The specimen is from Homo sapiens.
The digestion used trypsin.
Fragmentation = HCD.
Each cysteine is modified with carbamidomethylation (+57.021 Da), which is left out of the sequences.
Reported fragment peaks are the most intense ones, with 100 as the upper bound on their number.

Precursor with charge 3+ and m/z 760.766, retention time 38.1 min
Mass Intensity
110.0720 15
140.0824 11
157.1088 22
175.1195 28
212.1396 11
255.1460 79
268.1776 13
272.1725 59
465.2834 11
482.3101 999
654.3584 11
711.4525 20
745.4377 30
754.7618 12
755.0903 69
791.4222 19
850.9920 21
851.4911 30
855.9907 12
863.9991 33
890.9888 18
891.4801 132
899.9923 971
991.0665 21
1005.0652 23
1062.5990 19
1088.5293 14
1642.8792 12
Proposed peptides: {"RKLIAEIAFQYRHGDPIPR": 0.90}
Chemical formula: C104H166N32O26 | Calculated mass: 2279.2651 Da | Source protein: Tyrosine 3-monooxygenase (TH, P07101) | Protein positions: 234-252 | Protein's organism: Homo sapiens | Observed mass: 2279.276 Da | Residues whose order the peaks leave open: K2-E6, I7-R12, G14-D15, P16-I17
Interpreted peaks: H immonium at 110.0720, y1-H2O+ at 157.1088, y1+ at 175.1195, y2-NH3+ at 255.1460, b2-NH3+ at 268.1776, y2+ at 272.1725, y4-NH3+ at 465.2834, y4+ at 482.3101, y6+ at 654.3584, b6+ at 711.4525, b12++ at 745.4377, prec-H2O+++ at 754.7618, prec-NH3+++ at 755.0903, y7+ at 791.4222, b15-H2O++ at 890.9888, b15-NH3++ at 891.4801, b15++ at 899.9923, b17++ at 1005.0652, y18++ at 1062.5990